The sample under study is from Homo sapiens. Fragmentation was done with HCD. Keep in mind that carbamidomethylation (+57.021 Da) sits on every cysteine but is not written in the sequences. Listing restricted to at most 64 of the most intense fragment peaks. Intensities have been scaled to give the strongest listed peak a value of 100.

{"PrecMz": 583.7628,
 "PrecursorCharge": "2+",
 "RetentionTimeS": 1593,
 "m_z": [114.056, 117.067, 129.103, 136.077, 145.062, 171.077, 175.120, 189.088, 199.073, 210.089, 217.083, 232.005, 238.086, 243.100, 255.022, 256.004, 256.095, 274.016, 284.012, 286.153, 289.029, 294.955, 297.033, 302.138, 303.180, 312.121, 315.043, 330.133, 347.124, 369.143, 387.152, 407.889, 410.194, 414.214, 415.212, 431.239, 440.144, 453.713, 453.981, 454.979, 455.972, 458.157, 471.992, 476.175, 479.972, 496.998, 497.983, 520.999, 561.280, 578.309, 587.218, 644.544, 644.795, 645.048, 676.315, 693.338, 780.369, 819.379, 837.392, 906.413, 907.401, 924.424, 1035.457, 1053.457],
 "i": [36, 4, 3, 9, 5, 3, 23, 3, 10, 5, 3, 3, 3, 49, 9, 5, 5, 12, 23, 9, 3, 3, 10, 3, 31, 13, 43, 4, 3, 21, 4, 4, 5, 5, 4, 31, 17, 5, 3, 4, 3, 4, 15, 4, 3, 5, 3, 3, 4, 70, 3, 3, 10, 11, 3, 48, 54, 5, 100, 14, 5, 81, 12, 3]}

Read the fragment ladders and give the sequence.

The precursor m/z of 583.7628 at charge 2+ translates to a neutral mass of 1165.511 Da.

In the y series, reading runs from the C-terminus and begins at water plus a proton (19.018):
y1 175.120: +156.102 = R
y2 303.180: +128.060 = Q
y3 431.239: +128.059 = Q
y4 578.309: +147.070 = F
y5 693.338: +115.029 = D
y6 780.369: +87.031 = S
y7 837.392: +57.023 = G
y8 924.424: +87.032 = S
From the final y ion to the whole peptide (MH+): 242.09 = possibly N + Q

Take a proton (1.007) as the start and read the b series from the N-terminus:
b1 114.056: +113.049 = A with the terminal +42.01
b2 243.100: +129.044 = E
b3 330.133: +87.033 = S
b4 387.152: +57.019 = G

The match is [+42.0106]-AESGSDFQQR (calculated mass 1165.500 Da).

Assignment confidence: almost certain, 99%
Fragment matches: 175.120 -> y_1, 303.180 -> y_2, 431.239 -> y_3, 578.309 -> y_4, 693.338 -> y_5, 780.369 -> y_6, 837.392 -> y_7, 924.424 -> y_8, 114.056 -> b_1, 243.100 -> b_2, 330.133 -> b_3, 387.152 -> b_4, 286.153 -> y_2-NH3, 414.214 -> y_3-NH3, 561.280 -> y_4-NH3, 676.315 -> y_5-NH3, 819.379 -> y_7-H2O, 410.194 -> y_7-H2O++, 906.413 -> y_8-H2O, 907.401 -> y_8-NH3, 453.713 -> y_8-H2O++, 1035.457 -> y_9-H2O, 312.121 -> b_3-H2O, 369.143 -> b_4-H2O, 302.138 -> a_3, 117.067 -> internal SG-CO, 145.062 -> internal SG, 189.088 -> internal ES-CO, 199.073 -> internal ES-H2O, 217.083 -> internal ES, 347.124 -> internal SGSD